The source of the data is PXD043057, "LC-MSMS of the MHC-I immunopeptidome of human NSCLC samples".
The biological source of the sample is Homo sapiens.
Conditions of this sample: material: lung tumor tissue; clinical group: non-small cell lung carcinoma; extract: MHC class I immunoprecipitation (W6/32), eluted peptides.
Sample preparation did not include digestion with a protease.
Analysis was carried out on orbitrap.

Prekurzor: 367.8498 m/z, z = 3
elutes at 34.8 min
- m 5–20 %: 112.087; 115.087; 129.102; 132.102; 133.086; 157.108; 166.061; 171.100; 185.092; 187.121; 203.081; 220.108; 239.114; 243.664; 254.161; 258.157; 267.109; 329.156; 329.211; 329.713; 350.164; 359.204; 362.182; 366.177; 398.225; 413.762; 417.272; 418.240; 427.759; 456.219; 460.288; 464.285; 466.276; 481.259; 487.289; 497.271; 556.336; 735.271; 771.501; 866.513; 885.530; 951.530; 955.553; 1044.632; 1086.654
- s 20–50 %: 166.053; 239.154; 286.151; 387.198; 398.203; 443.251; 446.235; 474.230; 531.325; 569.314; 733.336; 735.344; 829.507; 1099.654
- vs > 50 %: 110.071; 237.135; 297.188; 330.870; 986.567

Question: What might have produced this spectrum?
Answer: RETSMVHEL
Confidence: 0.99
Also possible: none found

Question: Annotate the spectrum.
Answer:
* 110.07 = H immonium
* 112.09 = R-NH3 immonium
* 132.10 = y1
* 258.16 = a2
* 286.15 = b2
* 359.20 = a3
* 387.20 = b3
* 398.20 = y3
* 446.24 = a4
* 456.22 = b4-H2O
* 474.23 = b4
* 497.27 = y4